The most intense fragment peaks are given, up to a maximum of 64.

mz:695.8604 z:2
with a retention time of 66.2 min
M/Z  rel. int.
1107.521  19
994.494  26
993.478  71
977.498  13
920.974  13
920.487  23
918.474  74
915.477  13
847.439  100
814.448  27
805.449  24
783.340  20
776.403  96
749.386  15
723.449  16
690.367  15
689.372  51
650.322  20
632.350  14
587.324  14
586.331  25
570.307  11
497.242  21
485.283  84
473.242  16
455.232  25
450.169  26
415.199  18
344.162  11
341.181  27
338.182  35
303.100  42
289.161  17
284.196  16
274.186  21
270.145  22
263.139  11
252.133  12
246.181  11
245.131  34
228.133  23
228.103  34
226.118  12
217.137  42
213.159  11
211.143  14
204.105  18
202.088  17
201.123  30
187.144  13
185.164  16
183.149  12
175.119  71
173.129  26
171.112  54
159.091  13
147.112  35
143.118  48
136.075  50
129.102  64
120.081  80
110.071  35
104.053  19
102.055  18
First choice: AVLNPLCQVDYR, 99%
Elemental formula: C61H99N17O18S; Intensity explained: 21%; Bonds covered: 6 of 11; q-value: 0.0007; Precursor neutral mass: 1389.706 Da; Stretches of unproven order: A1-V2, P5-L6, C7-D10
Fragment annotation: imm Y (136.075), a2 (143.118), b2 (171.112), y1 (175.119), b3 (284.196), y2 (338.182), y8 2+ (497.242), y6 (783.340), y8 (993.478), y9 (1107.521)

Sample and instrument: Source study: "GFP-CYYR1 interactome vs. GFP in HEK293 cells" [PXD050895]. Organism(s): Homo sapiens. The sample: strain: HEK293; material: cell lysate; extract: GFP-Trap affinity pull-down. Digest: trypsin. MS/MS on Q Exactive HF-X, fragmentation by HCD.